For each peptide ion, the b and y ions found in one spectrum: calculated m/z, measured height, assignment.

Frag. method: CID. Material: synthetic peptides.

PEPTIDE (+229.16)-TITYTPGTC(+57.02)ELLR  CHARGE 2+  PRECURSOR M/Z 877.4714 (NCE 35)
288.203; 1.0 (y2),
331.218; 19.0 (b1),
401.287; 7.0 (y3),
444.302; 21.0 (b2),
473.245; 2.0 (y8++),
523.769; 1.0 (y9++),
530.330; 2.0 (y4),
545.350; 30.0 (b3),
690.360; 18.0 (y5),
708.413; 31.0 (b4),
791.408; 14.0 (y6),
809.461; 82.0 (b5),
848.429; 12.0 (y7),
945.482; 100.0 (y8),
963.535; 3.0 (b7),
1046.530; 42.0 (y9),
1064.583; 6.0 (b8),
1209.593; 37.0 (y10),
1224.613; 3.0 (b9),
1310.641; 53.0 (y11),
1353.656; 11.0 (b10),
1423.725; 30.0 (y12),
1466.740; 7.0 (b11),
1579.824; 10.0 (b12)

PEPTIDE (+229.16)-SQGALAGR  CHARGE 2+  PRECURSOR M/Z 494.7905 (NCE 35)
175.119; 37.0 (y1),
208.634; 2.0 (y4++),
232.140; 5.0 (y2),
244.153; 4.0 (y5++),
303.178; 15.0 (y3),
317.202; 41.0 (b1),
336.693; 8.0 (y7++),
416.262; 14.0 (y4),
445.261; 33.0 (b2),
487.299; 14.0 (y5),
502.282; 16.0 (b3),
544.320; 35.0 (y6),
573.319; 77.0 (b4),
672.379; 34.0 (y7),
686.403; 100.0 (b5),
757.441; 85.0 (b6),
814.462; 69.0 (b7)

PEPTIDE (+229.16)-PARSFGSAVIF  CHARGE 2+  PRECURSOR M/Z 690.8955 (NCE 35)
279.170; 3.0 (y2),
449.276; 1.0 (y4),
466.761; 3.0 (b7++),
502.280; 33.0 (b8++),
551.814; 100.0 (b9++),
554.361; 1.0 (b3),
608.356; 85.0 (b10++),
932.515; 1.0 (b7),
1003.552; 9.0 (b8),
1102.621; 25.0 (b9),
1215.705; 2.0 (b10)

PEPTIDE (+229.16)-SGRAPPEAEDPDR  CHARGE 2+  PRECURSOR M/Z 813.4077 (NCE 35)
387.199; 54.0 (y3),
502.226; 4.0 (y4),
530.325; 5.0 (b3),
601.362; 4.0 (b4),
620.312; 16.0 (b10++),
698.415; 2.0 (b5),
702.305; 8.0 (y6),
726.352; 15.0 (b12++),
795.467; 5.0 (b6),
924.510; 11.0 (b7),
1025.453; 6.0 (y9),
1096.491; 4.0 (y10),
1124.590; 8.0 (b9),
1239.617; 100.0 (b10),
1451.696; 16.0 (b12)

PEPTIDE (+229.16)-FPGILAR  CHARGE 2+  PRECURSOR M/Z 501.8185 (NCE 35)
175.119; 14.0 (y1),
246.156; 1.0 (y2),
359.240; 1.0 (y3),
377.239; 41.0 (b1),
472.324; 1.0 (y4),
529.346; 3.0 (y5),
531.313; 8.0 (b3),
626.398; 100.0 (y6),
644.397; 37.0 (b4),
757.481; 32.0 (b5),
828.518; 26.0 (b6)

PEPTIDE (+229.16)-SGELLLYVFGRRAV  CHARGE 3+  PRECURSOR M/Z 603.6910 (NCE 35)
317.202; 4.0 (b1),
345.224; 13.0 (y3),
353.211; 5.0 (y6++),
374.224; 3.0 (b2),
402.746; 4.0 (y7++),
484.277; 11.0 (y8++),
501.326; 2.0 (y4),
503.266; 69.0 (b3),
540.819; 98.0 (y9++),
558.347; 9.0 (y5),
616.350; 62.0 (b4),
653.903; 44.0 (y11++),
705.415; 9.0 (y6),
718.425; 4.0 (y12++),
729.434; 100.0 (b5),
732.924; 16.0 (b11++),
746.935; 11.0 (y13++),
804.484; 6.0 (y7),
810.975; 4.0 (b12++),
842.518; 94.0 (b6),
846.493; 3.0 (b13++),
967.547; 4.0 (y8),
1005.582; 24.0 (b7),
1080.631; 2.0 (y9),
1104.650; 6.0 (b8)

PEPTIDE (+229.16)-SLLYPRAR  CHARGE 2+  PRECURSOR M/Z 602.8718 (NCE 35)
175.119; 9.0 (y1),
246.156; 14.0 (y2),
317.202; 32.0 (b1),
388.232; 4.0 (y6++),
402.257; 23.0 (y3),
430.286; 52.0 (b2),
444.774; 9.0 (y7++),
480.297; 56.0 (b6++),
499.310; 78.0 (y4),
515.816; 53.0 (b7++),
543.370; 99.0 (b3),
662.373; 61.0 (y5),
706.434; 100.0 (b4),
775.457; 43.0 (y6),
803.486; 7.0 (b5),
888.541; 26.0 (y7),
959.588; 14.0 (b6),
1030.625; 55.0 (b7)

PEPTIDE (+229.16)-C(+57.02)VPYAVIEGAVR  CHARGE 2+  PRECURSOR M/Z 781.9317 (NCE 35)
390.201; 55.0 (b1),
402.246; 22.0 (y4),
489.269; 43.0 (b2),
531.289; 4.0 (y5),
586.322; 2.0 (b3),
587.335; 1.0 (y11++),
644.373; 6.0 (y6),
743.441; 6.0 (y7),
814.478; 4.0 (y8),
820.422; 13.0 (b5),
919.491; 21.0 (b6),
977.541; 4.0 (y9),
1032.575; 10.0 (b7),
1074.594; 100.0 (y10),
1161.618; 19.0 (b8),
1173.663; 19.0 (y11),
1218.639; 3.0 (b9),
1289.676; 5.0 (b10),
1388.745; 7.0 (b11)

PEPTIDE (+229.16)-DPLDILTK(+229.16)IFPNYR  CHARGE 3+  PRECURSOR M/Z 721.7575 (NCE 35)
338.182; 2.0 (y2),
345.197; 29.0 (b1),
442.250; 1.0 (b2),
549.278; 16.0 (y4),
555.334; 3.0 (b3),
583.848; 5.0 (y7++),
634.372; 12.0 (y8++),
670.361; 57.0 (b4),
677.921; 25.0 (b8++),
690.914; 6.0 (y9++),
696.346; 13.0 (y5),
734.463; 22.0 (b9++),
747.456; 100.0 (y10++),
783.445; 7.0 (b5),
804.969; 5.0 (y11++),
807.997; 39.0 (b10++),
809.430; 14.0 (y6),
861.511; 2.0 (y12++),
896.529; 3.0 (b6),
910.038; 100.0 (y13++),
913.545; 9.0 (b12++),
995.077; 13.0 (b13++),
997.577; 2.0 (b7),
1166.688; 2.0 (y7),
1267.736; 2.0 (y8)

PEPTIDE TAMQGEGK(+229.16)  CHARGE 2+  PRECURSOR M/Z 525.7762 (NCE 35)
173.092; 5.0 (b2),
304.133; 10.0 (b3),
374.214; 22.0 (y5++),
376.276; 17.0 (y1),
432.191; 35.0 (b4),
433.297; 100.0 (y2),
439.734; 79.0 (y6++),
475.252; 5.0 (y7++),
489.213; 12.0 (b5),
562.340; 27.0 (y3),
618.255; 34.0 (b6),
619.361; 100.0 (y4),
675.277; 8.0 (b7),
747.420; 21.0 (y5),
878.460; 3.0 (y6)

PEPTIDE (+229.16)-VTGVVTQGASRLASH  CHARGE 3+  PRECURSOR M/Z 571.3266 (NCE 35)
243.109; 3.0 (y2),
314.146; 1.0 (y3),
329.239; 2.0 (b1),
371.204; 3.0 (y7++),
399.714; 4.0 (y8++),
427.230; 2.0 (y4),
463.744; 2.0 (y9++),
487.308; 9.0 (b3),
514.268; 17.0 (y10++),
563.802; 2.0 (y11++),
583.331; 2.0 (y5),
586.376; 18.0 (b4),
643.375; 7.0 (b11++),
670.363; 6.0 (y6),
685.445; 25.0 (b5),
692.371; 2.0 (y14++),
699.917; 7.0 (b12++),
735.435; 21.0 (b13++),
741.400; 6.0 (y7),
778.952; 100.0 (b14++),
786.492; 6.0 (b6),
798.422; 18.0 (y8),
914.551; 1.0 (b7),
926.480; 4.0 (y9),
1027.528; 2.0 (y10)

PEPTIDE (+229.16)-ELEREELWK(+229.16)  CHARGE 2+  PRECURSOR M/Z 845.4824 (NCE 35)
359.213; 17.0 (b1),
376.276; 44.0 (y1),
443.745; 2.0 (b5++),
472.297; 9.0 (b2),
508.267; 3.0 (b6++),
545.316; 41.0 (y6++),
562.355; 34.0 (y2),
564.809; 4.0 (b7++),
601.339; 31.0 (b3),
609.838; 2.0 (y7++),
657.848; 9.0 (b8++),
666.380; 100.0 (y8++),
675.439; 53.0 (y3),
757.441; 17.0 (b4),
804.482; 24.0 (y4),
886.483; 18.0 (b5),
933.524; 19.0 (y5),
1015.526; 49.0 (b6),
1089.625; 31.0 (y6),
1128.610; 15.0 (b7),
1218.668; 5.0 (y7),
1314.689; 33.0 (b8),
1331.752; 12.0 (y8)

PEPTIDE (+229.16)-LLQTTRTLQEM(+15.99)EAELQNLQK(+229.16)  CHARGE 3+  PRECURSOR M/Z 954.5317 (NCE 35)
376.276; 57.1 (y1),
504.334; 71.4 (y2),
617.418; 42.8 (y3),
642.896; 14.3 (b9++),
707.417; 57.1 (b10++),
731.461; 71.4 (y4),
780.935; 14.3 (b11++),
845.456; 57.1 (b12++),
859.520; 71.4 (y5),
880.974; 57.1 (b13++),
942.593; 14.3 (b6),
945.496; 28.6 (b14++),
972.604; 57.1 (y6),
1002.038; 100.0 (b15++),
1066.067; 85.7 (b16++),
1101.646; 28.6 (y7),
1123.088; 57.1 (b17++),
1139.599; 14.3 (y17++),
1156.725; 14.3 (b8),
1172.684; 42.8 (y8),
1179.630; 85.7 (b18++),
1203.628; 28.6 (y18++),
1243.660; 57.1 (b19++),
1260.171; 42.8 (y19++),
1284.784; 28.6 (b9)

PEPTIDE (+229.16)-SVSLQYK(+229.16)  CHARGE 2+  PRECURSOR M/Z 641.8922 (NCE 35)
317.202; 51.0 (b1),
376.276; 49.0 (y1),
416.271; 41.0 (b2),
503.303; 50.0 (b3),
539.339; 74.0 (y2),
616.387; 39.0 (b4),
667.398; 56.0 (y3),
744.445; 70.0 (b5),
780.482; 38.0 (y4),
867.514; 100.0 (y5),
907.509; 33.0 (b6),
966.582; 43.0 (y6)